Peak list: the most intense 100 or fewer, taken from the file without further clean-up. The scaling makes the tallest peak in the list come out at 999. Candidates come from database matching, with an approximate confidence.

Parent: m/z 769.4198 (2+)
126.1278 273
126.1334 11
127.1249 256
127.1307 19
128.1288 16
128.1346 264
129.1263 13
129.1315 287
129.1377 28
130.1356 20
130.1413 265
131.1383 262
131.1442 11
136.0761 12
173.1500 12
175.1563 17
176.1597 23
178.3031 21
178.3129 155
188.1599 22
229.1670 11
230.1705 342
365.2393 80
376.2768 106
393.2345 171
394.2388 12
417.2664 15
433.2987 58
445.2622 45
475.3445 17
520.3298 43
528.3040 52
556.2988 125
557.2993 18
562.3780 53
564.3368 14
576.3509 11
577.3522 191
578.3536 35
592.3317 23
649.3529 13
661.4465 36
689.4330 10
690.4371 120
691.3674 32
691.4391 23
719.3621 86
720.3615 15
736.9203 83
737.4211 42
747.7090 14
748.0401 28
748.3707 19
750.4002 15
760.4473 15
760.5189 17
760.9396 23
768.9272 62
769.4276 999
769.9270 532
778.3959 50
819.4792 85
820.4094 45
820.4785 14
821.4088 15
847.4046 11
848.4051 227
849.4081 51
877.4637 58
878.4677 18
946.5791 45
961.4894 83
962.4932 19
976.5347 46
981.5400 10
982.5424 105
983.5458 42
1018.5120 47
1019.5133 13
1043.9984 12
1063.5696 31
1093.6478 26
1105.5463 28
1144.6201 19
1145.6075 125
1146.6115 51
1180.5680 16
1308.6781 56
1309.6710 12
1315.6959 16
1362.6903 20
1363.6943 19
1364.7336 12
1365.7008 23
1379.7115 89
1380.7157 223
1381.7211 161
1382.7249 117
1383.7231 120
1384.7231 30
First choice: (+229.16)-YYYEIGSGK(+229.16)
Estimated confidence: 99%
Molecular formula: C67[13C]8H110N12[15N]2O20 | Calculated monoisotopic mass: 1536.8230 Da | Bonds covered: 8 of 8 | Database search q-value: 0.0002 | Order not shown by the fragments: none
Interpreted peaks: y1 +K(+229.16) 376.2768, y2 +G 433.2987, y3 +S 520.3298, y4 +G 577.3522, y5 +I 690.4371, y6 +E 819.4792, y7 +Y 982.5424, y8 +Y 1145.6075, b1 +(+229.16)-Y 393.2345, b2 +Y 556.2988, b3 +Y 719.3621, b4 +E 848.4051, b5 +I 961.4894, b6 +G 1018.5120, b7 +S 1105.5463, a1 365.2393, a2 528.3040, a3 691.3674, a4 820.4094, imm(Y) 136.0761, whole tag 230.1705, tag reporter 126.1278, tag reporter 126.1334, tag reporter 127.1249, tag reporter 127.1307, tag reporter 128.1288, tag reporter 128.1346, tag reporter 129.1263, tag reporter 129.1315, tag reporter 129.1377, tag reporter 130.1356, tag reporter 130.1413, tag reporter 131.1383, tag reporter 131.1442, b1 isotope 394.2388, b2 isotope 557.2993, y4 isotope 578.3536, y5 isotope 691.4391, b3 isotope 720.3615, y6 isotope 820.4785, a4 isotope 821.4088, b4 isotope 849.4081, b5 isotope 962.4932, y7 isotope 983.5458, b6 isotope 1019.5133, y8 isotope 1146.6115

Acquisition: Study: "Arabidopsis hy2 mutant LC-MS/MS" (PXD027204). Material from Arabidopsis thaliana was analysed. The study asks how the phytochromobilin synthase gene HY2 takes part in the salt stress response of Arabidopsis. Seedlings of wild type (Col-4) and the hy2 mutant were treated with 200 mM NaCl or water (mock) for 5 h. Proteins were compared by TMT6-labelled quantitative proteomics with peptide pre-fractionation. The sample: strain: Col-4; material: seedlings; genotype: wild type; medium: half-strength Murashige and Skoog, 1% sucrose, agar; fraction: 5. The peptides result from digestion with trypsin. Spectra were recorded on Orbitrap Fusion Lumos using HCD fragmentation.